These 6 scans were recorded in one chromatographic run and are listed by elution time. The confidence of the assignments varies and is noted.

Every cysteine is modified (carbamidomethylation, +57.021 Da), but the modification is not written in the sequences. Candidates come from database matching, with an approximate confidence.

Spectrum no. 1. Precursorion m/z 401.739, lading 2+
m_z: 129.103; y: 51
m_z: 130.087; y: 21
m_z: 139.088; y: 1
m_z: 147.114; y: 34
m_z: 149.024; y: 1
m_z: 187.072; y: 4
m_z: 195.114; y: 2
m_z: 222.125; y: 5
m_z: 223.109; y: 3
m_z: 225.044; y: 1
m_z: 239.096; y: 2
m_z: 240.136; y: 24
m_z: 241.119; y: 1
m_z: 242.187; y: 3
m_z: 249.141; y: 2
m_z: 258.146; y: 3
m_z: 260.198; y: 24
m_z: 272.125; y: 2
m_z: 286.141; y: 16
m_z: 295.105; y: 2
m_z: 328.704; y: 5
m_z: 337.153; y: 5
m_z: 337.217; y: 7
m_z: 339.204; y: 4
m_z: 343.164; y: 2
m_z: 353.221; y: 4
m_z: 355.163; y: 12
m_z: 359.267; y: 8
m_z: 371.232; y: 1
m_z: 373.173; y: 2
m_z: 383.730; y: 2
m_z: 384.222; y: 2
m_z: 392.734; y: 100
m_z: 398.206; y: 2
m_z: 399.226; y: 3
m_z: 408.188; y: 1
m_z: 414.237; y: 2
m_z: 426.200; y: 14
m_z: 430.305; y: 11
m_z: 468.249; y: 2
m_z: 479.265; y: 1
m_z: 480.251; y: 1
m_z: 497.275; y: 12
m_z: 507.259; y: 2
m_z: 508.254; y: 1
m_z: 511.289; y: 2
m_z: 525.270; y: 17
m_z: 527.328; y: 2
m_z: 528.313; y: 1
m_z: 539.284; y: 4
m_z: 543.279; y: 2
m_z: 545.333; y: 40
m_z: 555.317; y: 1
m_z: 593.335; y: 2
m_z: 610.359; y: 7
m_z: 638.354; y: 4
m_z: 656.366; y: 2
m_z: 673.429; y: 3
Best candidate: EKDAVLK (80%) or EKDAVIK (20%)
These differ only by I and L, which have the same mass.
Measured neutral mass: 801.463 Da
Annotated peaks for the leading candidate: y_1 147.114, y_2 260.198, y_3 359.267, y_4 430.305, y_5 545.333, y_6 673.429, y_6^2 337.217, b_2 258.146, b_3 373.173, b_5 543.279, b_6 656.366, y_1-H2O 129.103, y_1-NH3 130.087, y_2-H2O 242.187, y_5-H2O 527.328, y_6-NH3^2 328.704, b_2-H2O 240.136, b_2-NH3 241.119, b_3-H2O 355.163, b_4-H2O 426.200, b_5-H2O 525.270, b_6-H2O 638.354, precursor-H2O^2 392.734, int. DA 187.072, int. DAV 286.141, int. DAVL 399.226, int. KDAV 414.237

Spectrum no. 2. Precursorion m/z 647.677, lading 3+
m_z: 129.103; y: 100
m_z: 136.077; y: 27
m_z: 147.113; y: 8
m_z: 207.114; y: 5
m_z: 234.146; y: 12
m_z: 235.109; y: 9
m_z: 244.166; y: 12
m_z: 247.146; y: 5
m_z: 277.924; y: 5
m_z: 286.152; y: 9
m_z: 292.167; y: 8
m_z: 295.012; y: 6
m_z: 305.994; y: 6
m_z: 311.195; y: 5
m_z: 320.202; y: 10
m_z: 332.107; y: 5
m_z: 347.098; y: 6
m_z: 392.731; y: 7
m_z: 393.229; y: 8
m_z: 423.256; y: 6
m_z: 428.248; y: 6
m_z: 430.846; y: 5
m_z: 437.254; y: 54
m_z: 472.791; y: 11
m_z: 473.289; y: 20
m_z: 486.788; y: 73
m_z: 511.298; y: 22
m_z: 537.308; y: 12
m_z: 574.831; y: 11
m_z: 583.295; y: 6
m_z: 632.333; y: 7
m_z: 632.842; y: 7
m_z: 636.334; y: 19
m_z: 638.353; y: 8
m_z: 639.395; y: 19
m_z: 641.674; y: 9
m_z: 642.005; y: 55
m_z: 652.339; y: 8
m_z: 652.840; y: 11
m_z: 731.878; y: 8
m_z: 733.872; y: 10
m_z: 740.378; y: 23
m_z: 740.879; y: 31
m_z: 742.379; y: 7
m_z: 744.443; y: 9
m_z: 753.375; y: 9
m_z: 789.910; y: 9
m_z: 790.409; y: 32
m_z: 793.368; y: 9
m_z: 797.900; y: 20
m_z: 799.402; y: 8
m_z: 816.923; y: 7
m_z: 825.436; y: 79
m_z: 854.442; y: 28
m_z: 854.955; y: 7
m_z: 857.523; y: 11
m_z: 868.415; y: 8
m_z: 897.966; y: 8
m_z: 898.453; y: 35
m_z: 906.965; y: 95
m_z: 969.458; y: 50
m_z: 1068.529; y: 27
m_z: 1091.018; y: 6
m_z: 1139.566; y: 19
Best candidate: REPKKYAVTDDYQLSK (99%)
Mods: none | Monoisotopic mass: 1940.0003 Da | Protein: MAP kinase-activated protein kinase 3 (MAPKAPK3, Q16644) | Measured neutral mass: 1940.009 Da | Order not fixed by the main ion series: R1-E2, P3-K4
Annotated peaks: y_1 147.113, y_2 234.146, y_5 638.353, y_6 753.375, y_7 868.415, y_8 969.458, y_9 1068.529, y_10 1139.566, b_2 286.152, b_4 511.298, b_5 639.395, b_5^2 320.202, b_7^2 437.254, b_8^2 486.788, b_9^2 537.308, b_11^2 652.339, b_12^2 733.872, b_13^2 797.900, b_14^2 854.442, b_15^2 897.966, y_1-H2O 129.103, b_4-H2O^2 247.146, b_5-H2O^2 311.195, b_6-H2O^2 392.731, b_7-H2O^2 428.248, precursor-H2O^3 641.674, precursor-NH3^3 642.005, int. YA-CO 207.114, int. YA 235.109, int. KY 292.167, imm. Y 136.077, b_11^2 M+1 652.840

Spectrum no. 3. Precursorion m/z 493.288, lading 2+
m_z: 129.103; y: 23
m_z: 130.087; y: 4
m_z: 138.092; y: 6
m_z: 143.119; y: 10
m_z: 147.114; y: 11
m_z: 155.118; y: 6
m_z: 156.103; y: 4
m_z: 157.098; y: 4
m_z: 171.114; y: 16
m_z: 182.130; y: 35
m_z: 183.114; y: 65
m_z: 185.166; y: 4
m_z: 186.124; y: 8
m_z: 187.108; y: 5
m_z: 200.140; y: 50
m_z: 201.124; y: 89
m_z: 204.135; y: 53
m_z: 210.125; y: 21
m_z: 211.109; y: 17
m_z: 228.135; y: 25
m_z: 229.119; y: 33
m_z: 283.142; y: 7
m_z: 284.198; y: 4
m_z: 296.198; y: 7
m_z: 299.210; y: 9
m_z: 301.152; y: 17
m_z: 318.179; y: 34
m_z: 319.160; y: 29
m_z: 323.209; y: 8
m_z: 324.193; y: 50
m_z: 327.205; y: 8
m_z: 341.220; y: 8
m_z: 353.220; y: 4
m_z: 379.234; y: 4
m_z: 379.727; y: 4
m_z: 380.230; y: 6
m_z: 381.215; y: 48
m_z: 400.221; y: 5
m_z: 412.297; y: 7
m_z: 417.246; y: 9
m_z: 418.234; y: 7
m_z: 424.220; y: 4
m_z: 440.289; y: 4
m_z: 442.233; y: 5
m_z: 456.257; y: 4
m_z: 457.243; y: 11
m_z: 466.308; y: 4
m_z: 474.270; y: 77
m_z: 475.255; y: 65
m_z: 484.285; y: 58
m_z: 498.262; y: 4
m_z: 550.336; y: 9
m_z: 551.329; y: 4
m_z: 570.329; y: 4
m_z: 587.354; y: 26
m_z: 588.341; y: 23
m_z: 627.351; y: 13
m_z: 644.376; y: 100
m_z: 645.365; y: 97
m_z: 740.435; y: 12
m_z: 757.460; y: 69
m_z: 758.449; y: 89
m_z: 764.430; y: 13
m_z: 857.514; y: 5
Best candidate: QVLGLGVN(+0.98)GK (99%)
Mods: deamidation on N8 | Monoisotopic mass: 984.5604 Da | Protein: MAP kinase-activated protein kinase 3 (MAPKAPK3, Q16644) | Measured neutral mass: 984.561 Da | Order not fixed by the main ion series: none
Annotated peaks: y_1 147.114, y_2 204.135, y_3 319.160, y_4 418.234, y_5 475.255, y_6 588.341, y_7 645.365, y_8 758.449, y_8^2 379.727, y_9 857.514, b_2 228.135, b_3 341.220, y_1-H2O 129.103, y_1-NH3 130.087, y_2-H2O 186.124, y_2-NH3 187.108, y_3-H2O 301.152, y_4-H2O 400.221, b_2-H2O 210.125, b_2-NH3 211.109, b_3-H2O 323.209, b_3-NH3 324.193, b_4-H2O 380.230, b_4-NH3 381.215, b_6-H2O 550.336, b_6-NH3 551.329, b_8-H2O 764.430, a_2 200.140, precursor-H2O^2 484.285, int. LG-CO 143.119, int. GV 157.098, int. LG 171.114, int. LGL 284.198, int. GLGV 327.205

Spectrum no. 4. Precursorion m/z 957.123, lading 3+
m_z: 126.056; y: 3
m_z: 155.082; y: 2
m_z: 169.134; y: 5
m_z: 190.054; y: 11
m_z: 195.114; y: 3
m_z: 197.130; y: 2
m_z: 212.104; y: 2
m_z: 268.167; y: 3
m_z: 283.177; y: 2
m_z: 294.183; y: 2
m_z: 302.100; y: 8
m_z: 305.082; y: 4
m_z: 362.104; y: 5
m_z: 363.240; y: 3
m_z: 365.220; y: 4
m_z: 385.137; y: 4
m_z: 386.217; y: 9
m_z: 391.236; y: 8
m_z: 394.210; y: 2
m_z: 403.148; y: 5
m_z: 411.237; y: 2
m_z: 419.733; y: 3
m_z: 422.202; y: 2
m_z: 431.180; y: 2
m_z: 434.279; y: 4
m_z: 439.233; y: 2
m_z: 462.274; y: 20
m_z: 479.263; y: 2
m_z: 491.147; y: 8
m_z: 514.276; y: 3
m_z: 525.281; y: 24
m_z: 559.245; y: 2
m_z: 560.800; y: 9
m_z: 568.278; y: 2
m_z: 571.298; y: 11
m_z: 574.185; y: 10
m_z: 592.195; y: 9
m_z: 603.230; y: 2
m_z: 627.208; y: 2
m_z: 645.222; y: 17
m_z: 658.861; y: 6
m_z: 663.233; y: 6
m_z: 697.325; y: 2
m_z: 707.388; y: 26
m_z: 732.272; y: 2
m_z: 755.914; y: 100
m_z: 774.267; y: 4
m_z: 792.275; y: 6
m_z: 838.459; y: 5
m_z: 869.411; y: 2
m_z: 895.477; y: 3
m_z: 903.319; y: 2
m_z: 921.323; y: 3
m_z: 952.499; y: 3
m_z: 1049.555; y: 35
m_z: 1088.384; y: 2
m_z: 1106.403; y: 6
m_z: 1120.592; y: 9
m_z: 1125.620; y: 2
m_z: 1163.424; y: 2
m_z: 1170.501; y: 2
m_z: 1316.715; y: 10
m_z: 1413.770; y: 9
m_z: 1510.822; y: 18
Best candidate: (+42.01)-M(+15.99)DGETAEEQGGPVPPPVAPGGPGLGGAPGGR (99%)
Mods: acetylation on the N-terminus and oxidation on M1 | Monoisotopic mass: 2868.3348 Da | Protein: MAP kinase-activated protein kinase 3 (MAPKAPK3, Q16644) | Measured neutral mass: 2868.347 Da | Order not fixed by the main ion series: Q9-G10, P12-V13, P16-V17, P22-L24, G26-A27, P28-R31
Annotated peaks: y_4 386.217, y_6 514.276, y_7 571.298, y_10 838.459, y_10^2 419.733, y_11 895.477, y_12 952.499, y_13 1049.555, y_13^2 525.281, y_14 1120.592, y_14^2 560.800, y_16 1316.715, y_16^2 658.861, y_17 1413.770, y_17^2 707.388, y_18 1510.822, y_18^2 755.914, b_1 190.054, b_2 305.082, b_3 362.104, b_4 491.147, b_5 592.195, b_6 663.233, b_7 792.275, b_8 921.323, b_10 1106.403, b_11 1163.424, b_5-H2O 574.185, b_6-H2O 645.222, b_7-H2O 774.267, b_10-H2O 1088.384, int. GP 155.082, int. PV-CO 169.134, int. PP 195.114, int. PV 197.130, int. GGP 212.104, int. PVA 268.167, int. PVP 294.183, int. DGE 302.100, int. PPVA 365.220, int. PVPP 391.236, int. DGET 403.148, int. ETAE 431.180, int. PPPVA 462.274, int. PVAPGG 479.263

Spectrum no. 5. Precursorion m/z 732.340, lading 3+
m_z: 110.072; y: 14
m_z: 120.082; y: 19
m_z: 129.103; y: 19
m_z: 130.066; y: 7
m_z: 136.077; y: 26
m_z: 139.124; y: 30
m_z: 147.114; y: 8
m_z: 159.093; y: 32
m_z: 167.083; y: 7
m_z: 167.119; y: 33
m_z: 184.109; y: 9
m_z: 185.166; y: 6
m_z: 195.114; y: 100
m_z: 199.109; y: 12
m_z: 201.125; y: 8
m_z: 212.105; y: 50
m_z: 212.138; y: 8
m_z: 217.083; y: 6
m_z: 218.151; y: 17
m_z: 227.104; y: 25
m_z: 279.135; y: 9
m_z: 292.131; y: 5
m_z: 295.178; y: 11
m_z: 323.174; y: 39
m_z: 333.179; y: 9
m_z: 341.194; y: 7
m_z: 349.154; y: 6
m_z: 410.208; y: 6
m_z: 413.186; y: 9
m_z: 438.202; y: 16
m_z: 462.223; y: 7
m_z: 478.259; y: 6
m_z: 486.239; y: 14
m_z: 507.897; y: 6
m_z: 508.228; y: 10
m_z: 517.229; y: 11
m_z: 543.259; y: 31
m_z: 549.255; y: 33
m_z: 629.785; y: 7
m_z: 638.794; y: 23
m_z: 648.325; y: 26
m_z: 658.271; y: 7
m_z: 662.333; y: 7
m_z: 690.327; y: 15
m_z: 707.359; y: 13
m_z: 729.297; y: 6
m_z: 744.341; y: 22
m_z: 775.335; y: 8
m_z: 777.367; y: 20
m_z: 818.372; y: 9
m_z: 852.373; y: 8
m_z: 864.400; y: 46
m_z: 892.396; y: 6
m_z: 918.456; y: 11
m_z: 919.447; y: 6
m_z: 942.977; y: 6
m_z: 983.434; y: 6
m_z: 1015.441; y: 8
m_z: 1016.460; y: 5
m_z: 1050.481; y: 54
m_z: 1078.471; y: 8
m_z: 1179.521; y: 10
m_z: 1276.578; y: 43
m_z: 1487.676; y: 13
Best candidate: (+42.01)-LGQYGFPNPEWSEVSEDAK (99%)
Mods: acetylation on the N-terminus | Monoisotopic mass: 2193.9855 Da | Protein: MAP kinase-activated protein kinase 3 (MAPKAPK3, Q16644) | Measured neutral mass: 2193.998 Da | Order not fixed by the main ion series: L1-F6, P7-N8
Annotated peaks: y_1 147.114, y_2 218.151, y_3 333.179, y_4 462.223, y_5 549.255, y_6 648.325, y_7 777.367, y_8 864.400, y_9 1050.481, y_10 1179.521, y_11 1276.578, y_11^2 638.794, y_13 1487.676, y_13^2 744.341, y_1-H2O 129.103, y_2-NH3 201.125, y_9-NH3^2 517.229, y_11-H2O^2 629.785, y_17-NH3^2 983.434, b_2-H2O 195.114, b_3-H2O 323.174, b_4-H2O 486.239, b_5-H2O 543.259, b_6-H2O 690.327, int. PN-CO 184.109, int. PE-CO 199.109, int. PN 212.105, int. SE 217.083, int. PE 227.104, int. QY 292.131, int. GQY 349.154, int. PEW 413.186, int. PNPE 438.202, imm. F 120.082, imm. Y 136.077, imm. W 159.093

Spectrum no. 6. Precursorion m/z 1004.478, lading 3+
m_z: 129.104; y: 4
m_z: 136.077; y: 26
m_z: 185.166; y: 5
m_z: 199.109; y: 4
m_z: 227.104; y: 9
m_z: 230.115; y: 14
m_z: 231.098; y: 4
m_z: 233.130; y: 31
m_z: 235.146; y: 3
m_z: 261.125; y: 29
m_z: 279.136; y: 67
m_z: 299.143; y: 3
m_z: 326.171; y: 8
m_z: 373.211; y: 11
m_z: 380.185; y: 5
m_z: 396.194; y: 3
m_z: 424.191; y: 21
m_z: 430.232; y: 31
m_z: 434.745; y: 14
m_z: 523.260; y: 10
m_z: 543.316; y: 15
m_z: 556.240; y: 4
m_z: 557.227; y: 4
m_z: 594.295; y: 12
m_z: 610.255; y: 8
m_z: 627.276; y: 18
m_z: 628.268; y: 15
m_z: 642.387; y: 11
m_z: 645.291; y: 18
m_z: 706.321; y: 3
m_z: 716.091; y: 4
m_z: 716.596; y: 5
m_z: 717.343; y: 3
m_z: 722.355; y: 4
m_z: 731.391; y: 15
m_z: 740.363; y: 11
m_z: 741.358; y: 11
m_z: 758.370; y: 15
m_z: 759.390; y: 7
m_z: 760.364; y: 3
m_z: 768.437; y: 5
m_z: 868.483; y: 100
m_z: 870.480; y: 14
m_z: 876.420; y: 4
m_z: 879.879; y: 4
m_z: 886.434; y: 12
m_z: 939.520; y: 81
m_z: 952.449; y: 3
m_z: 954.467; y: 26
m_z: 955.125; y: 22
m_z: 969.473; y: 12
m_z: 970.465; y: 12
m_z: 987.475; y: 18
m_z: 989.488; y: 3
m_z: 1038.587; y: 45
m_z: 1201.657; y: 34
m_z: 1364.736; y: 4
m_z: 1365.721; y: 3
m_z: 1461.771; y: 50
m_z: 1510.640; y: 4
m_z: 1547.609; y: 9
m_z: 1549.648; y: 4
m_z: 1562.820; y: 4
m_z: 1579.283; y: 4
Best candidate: (+42.01)-ETTQNALQTPCYTPYYVAPEVLGPEK (90%)
Mods: acetylation on the N-terminus | Monoisotopic mass: 3010.4270 Da | Protein: MAP kinase-activated protein kinase 3 (MAPKAPK3, Q16644) | Measured neutral mass: 3010.412 Da | Order not fixed by the main ion series: E1-Y12, P14-Y15, P19-E20, P24-K26
Annotated peaks: y_3 373.211, y_4 430.232, y_5 543.316, y_6 642.387, y_8 868.483, y_8^2 434.745, y_9 939.520, y_10 1038.587, y_11 1201.657, y_13 1461.771, y_13^2 731.391, y_14 1562.820, y_1-H2O 129.104, int. TP 199.109, int. PE 227.104, int. TQ 230.115, int. PY-CO 233.130, int. PY 261.125, int. PEV 326.171, int. PYY 424.191, int. PYYV 523.260, int. PYYVA 594.295, imm. Y 136.077

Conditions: Species of origin: Homo sapiens. Cleaved with trypsin. Fragmentation = HCD.